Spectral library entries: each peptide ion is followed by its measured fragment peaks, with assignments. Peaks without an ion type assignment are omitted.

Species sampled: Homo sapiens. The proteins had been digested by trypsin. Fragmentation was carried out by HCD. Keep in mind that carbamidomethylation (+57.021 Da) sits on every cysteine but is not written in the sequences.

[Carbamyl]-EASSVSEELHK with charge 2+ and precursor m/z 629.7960
742.372 <100%> [y6]; 1015.506 <50%> [y9]; 928.473 <48%> [y8]; 244.093 <42%> [b2]
841.440 <42%> [y7]; 1086.542 <35%> [y10]; 400.144 <20%> [b4-H2O]; 313.114 <15%> [b3-H2O]
284.171 <14%> [y2]; 508.261 <14%> [y9++]; 499.217 <12%> [b5-H2O]; 724.359 <11%> [y6-H2O]
621.285 <11%> [precursor-NH3++]; 655.342 <10%> [y5]; 331.126 <10%> [b3]; 543.771 <9%> [y10++]
526.303 <8%> [y4]; 397.257 <6%> [y3]; 266.161 <5%> [y2-H2O]; 1068.530 <4%> [y10-H2O]
464.743 <4%> [y8++]; 534.772 <3%> [y10-H2O++]
Estimated probability: 0.99

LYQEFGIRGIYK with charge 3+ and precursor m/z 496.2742
136.076 <100%> [immonium Y]; 249.160 <52%> [a2]; 597.323 <50%> [y10-NH3++]; 605.833 <24%> [y10++]
596.828 <22%> [y10-H2O++]; 687.365 <22%> [y11++]; 147.113 <21%> [y1]; 953.557 <17%> [y8]
129.102 <16%> [y1-H2O]; 310.176 <15%> [y2]; 120.081 <14%> [immonium F]; 130.087 <13%> [y1-NH3]
1082.601 <13%> [y9]; 806.490 <11%> [y7]; 292.129 <11%> [internal YQ]; 541.804 <11%> [y9++]
477.282 <10%> [y8++]; 277.155 <8%> [b2]; 101.071 <7%> [immonium Q]; 1065.559 <7%> [b9 M+1]
1064.561 <7%> [b9]; 258.109 <7%> [internal QE]; 1047.529 <6%> [b9-NH3]; 230.114 <6%> [internal QE-CO]
240.098 <4%> [internal QE-H2O]; 403.748 <4%> [y7++]; 636.384 <3%> [y5]; 102.055 <3%> [immonium E]
421.172 <3%> [internal YQE]; 1036.561 <3%> [a9]; 292.166 <3%> [y2-H2O]; 523.780 <2%> [b9-H2O++]
480.286 <2%> [y4]; 1193.622 <2%> [y10-NH3]
Estimated probability: 0.99